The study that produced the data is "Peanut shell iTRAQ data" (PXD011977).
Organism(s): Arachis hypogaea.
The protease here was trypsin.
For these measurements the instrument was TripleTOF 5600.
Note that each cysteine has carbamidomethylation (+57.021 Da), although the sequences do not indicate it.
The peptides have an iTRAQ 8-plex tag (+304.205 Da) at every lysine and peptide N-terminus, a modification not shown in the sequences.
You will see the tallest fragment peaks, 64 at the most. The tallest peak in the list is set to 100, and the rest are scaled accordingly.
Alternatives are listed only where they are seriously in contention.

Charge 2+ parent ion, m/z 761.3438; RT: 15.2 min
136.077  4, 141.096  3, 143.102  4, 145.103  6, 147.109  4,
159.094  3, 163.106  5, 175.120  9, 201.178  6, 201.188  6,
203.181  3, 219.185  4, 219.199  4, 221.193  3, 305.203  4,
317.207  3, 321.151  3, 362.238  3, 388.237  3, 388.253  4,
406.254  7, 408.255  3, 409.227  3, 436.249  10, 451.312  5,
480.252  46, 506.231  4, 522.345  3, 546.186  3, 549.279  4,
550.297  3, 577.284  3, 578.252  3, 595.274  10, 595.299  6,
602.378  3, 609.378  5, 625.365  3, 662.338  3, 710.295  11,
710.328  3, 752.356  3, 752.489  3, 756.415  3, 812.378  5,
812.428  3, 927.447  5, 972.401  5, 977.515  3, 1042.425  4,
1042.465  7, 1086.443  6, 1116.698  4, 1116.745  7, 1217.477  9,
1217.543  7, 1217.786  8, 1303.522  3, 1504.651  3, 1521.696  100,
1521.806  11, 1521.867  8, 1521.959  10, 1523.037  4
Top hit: MNFDDN[+0.9840]AAYR
Certainty: 0.99
Modifications: deamidation on N6
Mass error: -9.3 ppm
Share of listed intensity explained: 49%
Cleavages seen: 7 of 9
Order not fixed by the main ion series: F3-D4, A8-Y9
Ion assignments:
imm Y	136.077
y(1)	175.120
y(2)-NH3	321.151
a(1)	408.255
y(3)	409.227
b(1)	436.249
y(4)	480.252
b(2)	550.297
y(5)-NH3	578.252
y(5)	595.274
prec-H2O++	752.356
b(4)	812.378
y(8)	972.401
b(6)	1042.465
y(9)	1086.443
prec	1521.696